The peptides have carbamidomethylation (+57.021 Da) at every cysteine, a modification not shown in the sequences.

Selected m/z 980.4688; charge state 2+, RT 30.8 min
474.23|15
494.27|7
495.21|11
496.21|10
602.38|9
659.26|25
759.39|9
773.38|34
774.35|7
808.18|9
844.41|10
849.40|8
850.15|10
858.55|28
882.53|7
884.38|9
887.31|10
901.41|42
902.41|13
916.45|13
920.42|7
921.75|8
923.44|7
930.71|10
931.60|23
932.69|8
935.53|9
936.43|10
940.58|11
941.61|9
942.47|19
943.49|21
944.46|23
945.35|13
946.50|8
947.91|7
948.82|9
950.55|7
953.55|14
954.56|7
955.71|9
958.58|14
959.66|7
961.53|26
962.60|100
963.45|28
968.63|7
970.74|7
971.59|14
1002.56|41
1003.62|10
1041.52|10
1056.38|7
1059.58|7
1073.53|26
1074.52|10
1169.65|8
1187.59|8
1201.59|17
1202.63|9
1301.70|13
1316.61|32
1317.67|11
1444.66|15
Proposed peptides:
  LMTGLQDQATGANGGAGGAGGR (0.99)
Calculated mass: 1958.9228 Da
Precursor error: +0.1 ppm
Cleavages seen: 13 of 21
Protein: AAA+ ATPase domain-containing protein (CHLRE_13g603225v5, A0A2K3D1A4)
Neutral mass: 1958.923 Da
Fragment assignments: y12+ (901.41), y13+ (1002.56), y10+ (773.38), y16+ (1316.61), y20++ (858.55), y14+ (1073.53), y9+ (659.26), y15+ (1201.59), y6+ (474.23), y17+ (1444.66), b9+ (958.58), p-H2O++ (971.59), y12+ M+1 (902.41), b13+ (1301.70), y16+ M+1 (1317.67), b10-H2O+ (1041.52), y11+ (844.41), b8+ (887.31), y13+ M+1 (1003.62), y14+ M+1 (1074.52), y19++ (808.18), y8+ (602.38), b7+ (759.39), y12-NH3+ (884.38), y15+ M+1 (1202.63), b12+ (1187.59), b12-H2O+ (1169.65), b9+ M+1 (959.66), y14-NH3+ (1056.38), b10+ (1059.58), y10+ M+1 (774.35)

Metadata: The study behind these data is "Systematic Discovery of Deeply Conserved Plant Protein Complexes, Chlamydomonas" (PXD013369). The analysed material came from Chlamydomonas reinhardtii. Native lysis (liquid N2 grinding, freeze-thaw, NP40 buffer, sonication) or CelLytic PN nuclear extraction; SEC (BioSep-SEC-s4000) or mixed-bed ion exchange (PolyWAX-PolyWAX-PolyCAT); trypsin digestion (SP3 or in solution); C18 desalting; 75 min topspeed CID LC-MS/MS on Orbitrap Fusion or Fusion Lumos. Sample conditions: run type: fraction series; material: whole cells; fraction: 50. Protease used: trypsin. These are CID spectra. MS2 resolution: low (0.5 m/z tolerance).